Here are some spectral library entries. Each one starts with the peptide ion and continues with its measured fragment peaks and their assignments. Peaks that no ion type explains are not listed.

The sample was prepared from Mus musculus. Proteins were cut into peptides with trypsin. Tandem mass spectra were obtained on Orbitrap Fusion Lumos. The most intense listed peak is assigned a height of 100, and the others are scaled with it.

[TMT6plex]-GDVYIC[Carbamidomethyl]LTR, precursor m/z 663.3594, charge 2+
mass:133.0434, int:20.2, ann:Imm-C(cam)
mass:136.0761, int:46.8, ann:Imm-Y
mass:158.0929, int:27.1, ann:y1-NH3
mass:175.1195, int:91.9, ann:y1
mass:230.1709, int:100.0, ann:intact tag
mass:259.1409, int:14.7, ann:y2-NH3
mass:402.2202, int:42.1, ann:b2
mass:501.2889, int:42.0, ann:b3
mass:777.4373, int:28.4, ann:b5
mass:825.4314, int:10.0, ann:y6
mass:924.5004, int:35.2, ann:y7
mass:937.4683, int:17.6, ann:b6
Confidence: high

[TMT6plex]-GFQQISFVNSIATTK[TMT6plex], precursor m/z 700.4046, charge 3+
mass:120.0811, int:100.0, ann:Imm-F
mass:202.0827, int:11.1, ann:internal-NS
mass:207.1133, int:10.6, ann:internal-SF-CO
mass:230.1707, int:65.1, ann:intact tag
mass:235.1082, int:8.8, ann:internal-SF
mass:376.2767, int:48.2, ann:y1
mass:434.2610, int:21.8, ann:b2
mass:459.3140, int:10.7, ann:y2-H2O
mass:477.3245, int:34.2, ann:y2
mass:562.3200, int:41.2, ann:b3
mass:578.3724, int:45.1, ann:y3
mass:631.3992, int:12.1, ann:y4-H2O
mass:649.4097, int:74.6, ann:y4
mass:662.3835, int:11.9, ann:a4
mass:690.3788, int:74.6, ann:b4
mass:762.4940, int:13.2, ann:y5
mass:775.4685, int:11.2, ann:a5
mass:803.4633, int:32.0, ann:b5
mass:849.5257, int:8.4, ann:y6
mass:872.4844, int:43.3, ann:b6-H2O
mass:890.4950, int:46.3, ann:b6
mass:963.5687, int:9.4, ann:y7
mass:1009.5679, int:13.3, ann:a7
mass:1019.5530, int:12.8, ann:b7-H2O
mass:1037.5638, int:26.7, ann:b7
mass:1136.6324, int:10.4, ann:b8
Confidence: high

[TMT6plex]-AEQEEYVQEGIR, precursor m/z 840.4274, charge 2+
mass:136.0759, int:47.4, ann:Imm-Y
mass:158.0927, int:22.7, ann:y1-NH3
mass:175.1191, int:100.0, ann:y1
mass:228.1343, int:13.5, ann:internal-VQ
mass:230.1705, int:99.9, ann:intact tag
mass:240.0980, int:15.4, ann:internal-EQ-H2O
mass:241.0822, int:19.3, ann:internal-EE-H2O
mass:258.1088, int:19.3, ann:internal-EQ
mass:259.0929, int:11.8, ann:internal-EE
mass:273.2127, int:29.2, ann:a1
mass:301.2078, int:38.7, ann:b1
mass:345.2249, int:63.1, ann:y3
mass:369.1400, int:12.0, ann:internal-EQE-H2O
mass:387.1513, int:12.7, ann:internal-EQE
mass:402.2558, int:24.2, ann:a2
mass:430.2497, int:27.3, ann:b2
mass:558.3085, int:32.5, ann:b3
mass:659.3574, int:12.7, ann:a4
mass:687.3523, int:42.1, ann:b4
mass:788.3992, int:22.2, ann:a5
mass:816.3938, int:90.8, ann:b5
mass:864.4590, int:24.9, ann:y7
mass:951.4634, int:12.8, ann:a6
mass:979.4587, int:72.6, ann:b6
mass:1078.5254, int:30.5, ann:b7
mass:1122.5394, int:16.4, ann:y9
mass:1250.5990, int:15.2, ann:y10
mass:1379.6503, int:15.9, ann:y11
Confidence: high

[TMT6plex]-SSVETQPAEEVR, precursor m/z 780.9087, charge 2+
mass:158.0927, int:21.1, ann:y1-NH3
mass:169.0974, int:21.2, ann:internal-PA
mass:175.1192, int:97.1, ann:y1
mass:230.1706, int:91.6, ann:intact tag
mass:257.1612, int:15.5, ann:y2-NH3
mass:274.1878, int:100.0, ann:y2
mass:289.2079, int:18.7, ann:a1
mass:298.1403, int:35.6, ann:internal-PAE
mass:317.2029, int:34.2, ann:b1
mass:376.2402, int:18.9, ann:a2
mass:403.2296, int:28.2, ann:y3
mass:404.2349, int:51.3, ann:b2
mass:427.1829, int:44.7, ann:internal-PAEE
mass:475.3084, int:22.4, ann:a3
mass:503.3036, int:39.3, ann:b3
mass:526.2518, int:13.1, ann:internal-PAEEV
mass:604.3512, int:14.2, ann:a4
mass:632.3465, int:79.8, ann:b4
mass:683.3370, int:25.3, ann:y6-NH3
mass:700.3636, int:41.0, ann:y6
mass:705.3997, int:11.1, ann:a5
mass:715.3834, int:17.0, ann:b5-H2O
mass:733.3943, int:41.5, ann:b5
mass:828.4224, int:10.7, ann:y7
mass:833.4577, int:22.7, ann:a6
mass:843.4420, int:21.2, ann:b6-H2O
mass:861.4525, int:84.6, ann:b6
mass:929.4698, int:36.3, ann:y8
mass:1058.5122, int:24.0, ann:y9
mass:1157.5745, int:23.4, ann:y10
mass:1244.6133, int:23.0, ann:y11
Confidence: high